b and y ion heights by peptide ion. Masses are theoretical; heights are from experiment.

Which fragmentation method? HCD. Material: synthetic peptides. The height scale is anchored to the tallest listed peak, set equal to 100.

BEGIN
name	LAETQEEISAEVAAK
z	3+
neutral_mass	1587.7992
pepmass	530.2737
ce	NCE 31
Mass             Rel. Int. [%]    ion
==================================================
145.097          1                y3^2+
147.113          100              y1
185.128          14               b2
218.150          12               y2
259.153          3                y5^2+
289.187          11               y3
338.187          4                y7^2+
388.255          10               y4
394.729          1                y8^2+
415.219          5                b4
517.298          14               y5
543.277          8                b5
588.335          10               y6
672.320          15               b6
675.367          61               y7
788.451          15               y8
801.362          10               b7
914.447          1                b8
917.494          2                y9
1046.536         1                y10
1201.558         1                b11
END

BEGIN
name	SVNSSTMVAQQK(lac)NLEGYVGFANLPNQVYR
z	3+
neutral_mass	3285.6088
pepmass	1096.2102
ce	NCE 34
Mass             Rel. Int. [%]    ion
==================================================
175.119          75               y1
187.108          8                b2
301.151          8                b3
338.182          18               y2
776.405          100              y6
889.489          19               y7
1003.532         37               y8
1074.569         45               y9
1221.637         12               y10
1278.659         79               y11
1377.727         30               y12
1597.812         25               y14
END

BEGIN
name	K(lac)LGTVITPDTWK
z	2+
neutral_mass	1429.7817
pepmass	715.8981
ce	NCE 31
Mass             Rel. Int. [%]    ion
==================================================
147.113          92               y1
314.207          100              b2
333.192          19               y2
371.229          63               b3
393.242          6                b7^2+
434.240          13               y3
472.277          19               b4
530.787          3                y9^2+
549.267          2                y4
571.345          10               b5
646.320          65               y5
684.429          4                b6
747.367          54               y6
860.451          56               y7
959.520          35               y8
1060.567         10               y9
1117.589         100              y10
1230.673         12               y11
END

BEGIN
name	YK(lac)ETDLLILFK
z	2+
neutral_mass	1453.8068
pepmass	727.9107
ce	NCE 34
Mass             Rel. Int. [%]    ion
==================================================
147.113          46               y1
294.181          59               y2
364.187          72               b2
407.265          69               y3
493.229          25               b3
520.349          38               y4
633.433          18               y5
709.304          5                b5
746.517          16               y6
822.388          13               b6
861.544          21               y7
935.472          18               b7
962.592          50               y8
1048.556         5                b8
1091.635         100              y9
1291.751         14               y10
END

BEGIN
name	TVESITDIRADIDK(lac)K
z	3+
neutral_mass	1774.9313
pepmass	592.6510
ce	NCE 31
Mass             Rel. Int. [%]    ion
==================================================
147.113          44               y1
201.123          85               b2
330.166          11               b3
347.229          91               y2
417.198          9                b4
459.256          2                y7^2+
462.256          9                y3
515.798          29               y8^2+
573.312          7                y9^2+
623.836          30               y10^2+
680.378          10               y11^2+
690.367          16               y5
723.894          22               y12^2+
761.404          1                y6
788.415          100              y13^2+
815.420          1                b14^2+
837.949          6                y14^2+
917.505          1                y7
1030.589         4                y8
1145.616         5                y9
1359.748         2                y11
1429.717         2                b13
END

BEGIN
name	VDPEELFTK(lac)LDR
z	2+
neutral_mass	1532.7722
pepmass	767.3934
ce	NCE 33
Mass             Rel. Int. [%]    ion
==================================================
175.119          40               y1
215.103          11               b2
290.146          10               y2
312.155          5                b3
403.230          18               y3
426.235          3                y6^2+
570.241          5                b5
603.346          20               y4
660.346          29               y10^2+
683.325          3                b6
704.394          52               y5
830.393          3                b7
851.462          100              y6
964.546          70               y7
1093.589         72               y8
1222.631         41               y9
1319.684         33               y10
END

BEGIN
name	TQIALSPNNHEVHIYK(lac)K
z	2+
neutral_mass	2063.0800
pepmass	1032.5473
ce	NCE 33
Mass             Rel. Int. [%]    ion
==================================================
230.114          100              b2
343.198          48               b3
347.229          25               y2
414.235          41               b4
510.292          33               y3
623.376          9                y4
721.363          6                b13^2+
725.875          17               y11^2+
760.435          17               y5
769.392          8                y12^2+
825.934          8                y13^2+
988.546          11               y7
1125.605         8                y8
1205.591         12               b11
1304.659         20               b12
1450.744         49               y11
1537.776         30               y12
1650.860         9                y13
1721.897         13               y14
END

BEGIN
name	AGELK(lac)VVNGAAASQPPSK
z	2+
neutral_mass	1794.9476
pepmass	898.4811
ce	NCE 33
Mass             Rel. Int. [%]    ion
==================================================
129.066          4                b2
147.113          1                y1
234.145          2                y2
258.108          19               b3
331.198          11               y3
371.193          11               b4
428.250          100              y4
556.309          3                y5
571.309          15               b5
643.341          8                y6
670.377          9                b6
714.378          6                y7
769.445          3                b7
785.415          8                y8
856.452          4                y9
883.488          1                b8
913.474          12               y10
940.510          1                b9
1027.517         17               y11
1082.584         1                b11
1126.585         22               y12
1153.621         1                b12
1225.654         14               y13
1425.770         3                y14
END